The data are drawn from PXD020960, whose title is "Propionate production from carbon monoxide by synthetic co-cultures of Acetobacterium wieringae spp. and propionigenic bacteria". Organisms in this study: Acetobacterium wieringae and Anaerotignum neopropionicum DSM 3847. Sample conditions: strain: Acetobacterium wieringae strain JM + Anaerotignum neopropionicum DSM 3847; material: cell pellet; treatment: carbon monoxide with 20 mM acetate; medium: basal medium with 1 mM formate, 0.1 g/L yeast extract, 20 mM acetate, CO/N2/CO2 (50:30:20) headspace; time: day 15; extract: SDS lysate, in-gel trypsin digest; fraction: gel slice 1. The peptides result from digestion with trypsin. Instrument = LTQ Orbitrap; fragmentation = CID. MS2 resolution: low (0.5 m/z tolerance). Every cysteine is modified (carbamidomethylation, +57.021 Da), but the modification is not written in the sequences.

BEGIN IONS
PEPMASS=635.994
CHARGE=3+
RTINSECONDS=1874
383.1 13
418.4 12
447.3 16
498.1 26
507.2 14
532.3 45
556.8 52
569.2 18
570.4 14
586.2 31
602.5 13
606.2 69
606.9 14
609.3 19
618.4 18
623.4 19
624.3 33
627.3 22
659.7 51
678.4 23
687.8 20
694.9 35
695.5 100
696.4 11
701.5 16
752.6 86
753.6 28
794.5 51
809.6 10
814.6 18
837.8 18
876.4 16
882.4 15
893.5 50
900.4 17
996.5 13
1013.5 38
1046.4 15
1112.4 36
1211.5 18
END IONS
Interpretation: ITNGALENSIVVYNENR (confidence 90%)
Modified residues: none
Molecular formula: C81H132N24O29
Intensity explained: 51%
Cleavages seen: 7 of 16
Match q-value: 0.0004
Taxon: Anaerotignum neopropionicum
Precursor neutral mass: 1904.960 Da
Residues the ladder does not order: I1-S9, N16-R17
Peaks accounted for: 418.4: y3; 447.3: y7++; 507.2: b10++; 532.3: y4; 556.8: b11++; 606.2: b12++; 687.8: b13++; 695.5: y5; 696.4: y5 isotope; 794.5: y6; 809.6: b15++; 876.4: y7-NH3; 882.4: b9-H2O; 893.5: y7; 900.4: b9; 1013.5: b10; 1112.4: b11